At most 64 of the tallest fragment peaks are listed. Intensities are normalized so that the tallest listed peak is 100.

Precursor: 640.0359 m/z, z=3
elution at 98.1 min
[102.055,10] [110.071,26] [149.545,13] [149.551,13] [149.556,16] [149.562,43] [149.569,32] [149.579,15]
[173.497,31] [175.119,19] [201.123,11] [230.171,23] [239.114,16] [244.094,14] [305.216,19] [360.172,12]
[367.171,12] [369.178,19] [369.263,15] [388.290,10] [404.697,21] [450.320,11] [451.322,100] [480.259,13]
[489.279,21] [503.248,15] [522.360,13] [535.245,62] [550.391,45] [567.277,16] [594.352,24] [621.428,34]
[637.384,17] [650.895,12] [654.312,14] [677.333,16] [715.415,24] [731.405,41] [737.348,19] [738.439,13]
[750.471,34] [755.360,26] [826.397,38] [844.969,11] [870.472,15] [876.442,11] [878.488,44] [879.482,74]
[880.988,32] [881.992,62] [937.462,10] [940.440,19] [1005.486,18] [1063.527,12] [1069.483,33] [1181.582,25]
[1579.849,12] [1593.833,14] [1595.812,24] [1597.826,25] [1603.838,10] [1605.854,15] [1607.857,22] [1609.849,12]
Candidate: [+304.2071]-K[+304.2071]ATYDIEVNTR (90%)
Molecular formula: C72[13C]14H142N18[15N]4O26; Bonds covered: 5 of 10; Measured neutral mass: 1917.086 Da
Fragment ions:
* 731.405 = y6+
* 1181.582 = y10+
* 594.352 = b5++
* 715.415 = b7++
* 489.279 = y4+
* 175.119 = y1+
* 305.216 = tag ion
* 369.263 = b1++
* 650.895 = b6++
* 102.055 = imm. E
Further peaks fit a co-eluting peptide: [+304.2071]-M[+15.9949]DSTANEVEAVK[+304.2071] (3+), giving y1+ 451.322, y2+ 550.391, b2+ 567.277, y3+ 621.428, b3+ 654.312, y4+ 750.471, b4+ 755.360, b5+ 826.397, b6+ 940.440, b7+ 1069.483

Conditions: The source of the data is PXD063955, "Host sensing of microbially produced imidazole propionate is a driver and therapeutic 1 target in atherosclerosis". The analysed material came from Mus musculus. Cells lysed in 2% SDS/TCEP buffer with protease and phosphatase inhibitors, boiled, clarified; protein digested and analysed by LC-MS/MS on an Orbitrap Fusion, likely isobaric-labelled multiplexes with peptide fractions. Digestion enzyme: trypsin. Instrument = Orbitrap Fusion; fragmentation = HCD.